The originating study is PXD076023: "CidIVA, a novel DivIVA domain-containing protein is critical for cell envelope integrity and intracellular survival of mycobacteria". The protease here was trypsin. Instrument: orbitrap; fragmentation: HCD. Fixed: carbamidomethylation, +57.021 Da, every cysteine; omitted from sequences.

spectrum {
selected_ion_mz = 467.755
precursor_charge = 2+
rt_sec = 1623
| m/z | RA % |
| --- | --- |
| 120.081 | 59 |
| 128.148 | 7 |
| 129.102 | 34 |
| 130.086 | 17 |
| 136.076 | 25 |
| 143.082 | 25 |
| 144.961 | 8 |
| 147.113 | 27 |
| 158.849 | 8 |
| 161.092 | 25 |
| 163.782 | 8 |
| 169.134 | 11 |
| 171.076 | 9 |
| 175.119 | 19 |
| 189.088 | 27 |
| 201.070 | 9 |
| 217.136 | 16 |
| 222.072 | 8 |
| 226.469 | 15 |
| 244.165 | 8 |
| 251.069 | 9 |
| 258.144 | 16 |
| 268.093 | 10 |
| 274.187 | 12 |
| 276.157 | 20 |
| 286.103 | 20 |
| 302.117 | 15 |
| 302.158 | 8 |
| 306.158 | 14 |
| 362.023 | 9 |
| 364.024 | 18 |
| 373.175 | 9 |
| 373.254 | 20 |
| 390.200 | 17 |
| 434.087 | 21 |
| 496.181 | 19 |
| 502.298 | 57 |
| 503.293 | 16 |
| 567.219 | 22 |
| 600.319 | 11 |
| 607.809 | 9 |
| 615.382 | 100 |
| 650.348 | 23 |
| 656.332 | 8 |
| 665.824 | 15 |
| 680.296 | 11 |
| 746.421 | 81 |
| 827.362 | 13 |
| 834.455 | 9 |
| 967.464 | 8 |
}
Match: STMLEVVR
Match confidence: 99%
Calculated mass: 933.4954 Da | Matched intensity: 37% | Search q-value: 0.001 | Observed mass: 933.495 Da | Stretches of unproven order: S1-T2
Marked peaks: a2 = 161.092, b2-H2O = 171.076, y1 = 175.119, b2 = 189.088, y2 = 274.187, b3-H2O = 302.117, y3 = 373.254, y4 = 502.298, y5 = 615.382, y6 = 746.421